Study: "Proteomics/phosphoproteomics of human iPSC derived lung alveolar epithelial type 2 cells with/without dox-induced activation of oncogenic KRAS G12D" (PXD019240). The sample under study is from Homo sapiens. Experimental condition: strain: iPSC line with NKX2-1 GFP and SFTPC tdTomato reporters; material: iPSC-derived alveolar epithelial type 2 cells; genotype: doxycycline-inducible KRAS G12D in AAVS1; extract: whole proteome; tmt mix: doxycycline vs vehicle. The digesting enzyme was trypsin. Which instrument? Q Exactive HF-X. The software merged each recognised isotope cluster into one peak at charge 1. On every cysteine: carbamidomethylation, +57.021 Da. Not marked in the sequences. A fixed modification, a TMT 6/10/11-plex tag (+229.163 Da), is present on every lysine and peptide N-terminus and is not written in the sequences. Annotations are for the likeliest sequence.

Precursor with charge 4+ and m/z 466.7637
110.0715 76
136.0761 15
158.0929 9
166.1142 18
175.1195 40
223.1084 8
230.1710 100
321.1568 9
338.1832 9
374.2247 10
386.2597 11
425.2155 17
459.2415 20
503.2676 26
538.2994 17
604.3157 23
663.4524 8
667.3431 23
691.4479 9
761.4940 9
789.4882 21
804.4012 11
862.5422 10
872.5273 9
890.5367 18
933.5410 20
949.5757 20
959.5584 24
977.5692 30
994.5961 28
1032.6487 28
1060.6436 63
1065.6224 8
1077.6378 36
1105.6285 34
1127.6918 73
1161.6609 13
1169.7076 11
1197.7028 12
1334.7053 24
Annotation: y1 +R at 175.12; y2 +Y at 338.18; y3 +S at 425.22; y4 +I at 538.30; y5 +E at 667.34; y6 +H at 804.40; y7 +K at 1161.66; b2 +SG at 374.22; b3 +E at 503.27; b4 +T at 604.32; b6 +VK at 1060.64; b7 +H at 1197.70; y1-NH3 at 158.09; y2-NH3 at 321.16; a6 at 1032.65; a7 at 1169.71; imm H at 110.07; imm Y at 136.08; intact tag at 230.17
Likeliest peptide: SGETVKHEISYR (confidence 0.99)
Calculated monoisotopic mass: 1863.0256 Da; Error: +0.0 ppm; Backbone bonds with an ion: 10 of 11; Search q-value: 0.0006; From protein: Protein CASC3 (CASC3, O15234); Organism: Homo sapiens; Precursor neutral mass: 1863.026 Da